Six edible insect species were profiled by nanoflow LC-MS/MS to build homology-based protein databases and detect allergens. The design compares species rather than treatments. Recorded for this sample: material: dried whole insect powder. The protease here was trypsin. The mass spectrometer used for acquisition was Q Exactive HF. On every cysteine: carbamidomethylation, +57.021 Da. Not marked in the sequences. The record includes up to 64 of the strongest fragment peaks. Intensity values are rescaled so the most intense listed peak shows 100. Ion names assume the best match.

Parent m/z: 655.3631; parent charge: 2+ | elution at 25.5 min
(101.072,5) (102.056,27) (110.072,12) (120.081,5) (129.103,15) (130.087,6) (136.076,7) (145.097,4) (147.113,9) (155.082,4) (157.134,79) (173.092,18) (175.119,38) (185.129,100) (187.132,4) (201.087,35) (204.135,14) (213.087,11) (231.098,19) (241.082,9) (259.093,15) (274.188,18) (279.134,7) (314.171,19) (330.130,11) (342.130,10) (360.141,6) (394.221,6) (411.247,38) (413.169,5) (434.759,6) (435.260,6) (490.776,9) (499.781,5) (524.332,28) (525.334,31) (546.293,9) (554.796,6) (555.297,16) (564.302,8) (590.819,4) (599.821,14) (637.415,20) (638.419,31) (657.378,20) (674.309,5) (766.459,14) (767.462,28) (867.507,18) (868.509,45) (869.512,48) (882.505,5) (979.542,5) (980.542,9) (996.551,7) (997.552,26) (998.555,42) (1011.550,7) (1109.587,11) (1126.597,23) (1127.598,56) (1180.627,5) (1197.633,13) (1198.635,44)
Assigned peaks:
  175.119 y1 +R
  274.188 y2 +V
  411.247 y3 +H
  524.332 y4 +I
  637.415 y5 +I
  766.459 y6 +E
  867.507 y7 +T
  996.551 y8 +E
  185.129 b2 +IA
  314.171 b3 +E
  394.221 y3-NH3
  157.134 a2
  330.130 AEE internal
  342.130 EET-H2O internal
  360.141 EET internal
  102.056 Imm-E
  110.072 Imm-H
Match: IAEETEIIHVR, confident, 99%
Elemental formula: C57H96N16O19; Error: +6.0 ppm; Bonds covered: 9 of 10; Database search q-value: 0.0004